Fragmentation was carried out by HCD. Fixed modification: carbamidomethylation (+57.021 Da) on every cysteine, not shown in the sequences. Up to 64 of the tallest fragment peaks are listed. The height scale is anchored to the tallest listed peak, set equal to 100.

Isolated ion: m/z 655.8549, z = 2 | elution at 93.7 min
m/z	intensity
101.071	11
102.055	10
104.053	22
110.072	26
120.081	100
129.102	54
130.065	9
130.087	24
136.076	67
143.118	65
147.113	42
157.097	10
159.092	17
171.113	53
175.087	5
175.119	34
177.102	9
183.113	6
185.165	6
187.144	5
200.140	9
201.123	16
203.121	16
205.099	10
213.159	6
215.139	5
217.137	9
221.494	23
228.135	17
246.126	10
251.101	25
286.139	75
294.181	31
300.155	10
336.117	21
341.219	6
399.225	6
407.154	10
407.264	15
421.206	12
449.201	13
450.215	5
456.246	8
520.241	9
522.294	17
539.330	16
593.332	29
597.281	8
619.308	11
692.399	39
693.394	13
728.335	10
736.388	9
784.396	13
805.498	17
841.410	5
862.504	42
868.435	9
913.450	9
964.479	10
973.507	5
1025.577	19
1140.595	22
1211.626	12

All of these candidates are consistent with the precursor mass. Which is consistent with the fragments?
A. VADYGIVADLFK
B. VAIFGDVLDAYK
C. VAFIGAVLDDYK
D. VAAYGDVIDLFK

Answer: A, VADYGIVADLFK.

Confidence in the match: firm
Fragment ions: 120.081 [immonium F]; 129.102 [y_1-H2O]; 130.087 [y_1-NH3]; 136.076 [immonium Y]; 143.118 [a_2]; 147.113 [y_1]; 171.113 [b_2]; 185.165 [int(IV-CO)]; 213.159 [int(IV)]; 286.139 [b_3]; 294.181 [y_2]; 300.155 [int(ADL)]; 336.117 [int(DYG)]; 341.219 [int(GIVA)]; 399.225 [int(IVAD)]; 407.154 [int(ADYG)]; 407.264 [y_3]; 421.206 [a_4]; 449.201 [b_4]; 522.294 [y_4]; 593.332 [y_5]; 619.308 [b_6]; 692.399 [y_6]; 862.504 [y_8]; 1025.577 [y_9]; 1140.595 [y_10]; 1211.626 [y_11]